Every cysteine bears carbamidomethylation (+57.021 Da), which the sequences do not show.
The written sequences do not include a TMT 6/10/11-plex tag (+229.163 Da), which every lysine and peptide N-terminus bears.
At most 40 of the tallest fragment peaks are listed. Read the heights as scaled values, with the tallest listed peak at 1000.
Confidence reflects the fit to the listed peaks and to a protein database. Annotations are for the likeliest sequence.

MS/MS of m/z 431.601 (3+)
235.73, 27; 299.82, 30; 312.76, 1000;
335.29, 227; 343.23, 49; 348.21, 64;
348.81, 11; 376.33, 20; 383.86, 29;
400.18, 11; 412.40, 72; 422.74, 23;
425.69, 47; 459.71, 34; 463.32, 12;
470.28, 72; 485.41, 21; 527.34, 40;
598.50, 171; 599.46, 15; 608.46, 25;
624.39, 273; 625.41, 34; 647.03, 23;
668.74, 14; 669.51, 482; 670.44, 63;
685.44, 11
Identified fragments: 235.73 (y(4)++) | 312.76 (y(6)++) | 335.29 (b(5)++) | 348.21 (y(7)++) | 383.86 (b(6)++) | 412.40 (b(7)++) | 470.28 (y(4)) | 485.41 (b(3)) | 527.34 (y(5)) | 598.50 (b(4)) | 599.46 (b(4) M+1) | 624.39 (y(6)) | 625.41 (y(6) M+1) | 669.51 (b(5)) | 670.44 (b(5) M+1)
Proposed peptides:
1. ALALAPGPPTR (99%)
Elemental formula: C56[13C]4H102N15[15N]O15 | Calculated monoisotopic mass: 1291.7815 Da | Explained intensity: 89% | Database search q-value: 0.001 | From protein: Microtubule-associated protein 1A (MAP1A, P78559) | Neutral mass: 1291.781 Da

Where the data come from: The sample under study is from Homo sapiens. The digest was prepared with trypsin. Note that the data were acquired on Orbitrap Fusion Lumos with CID fragmentation. MS2 resolution: low (0.5 m/z tolerance).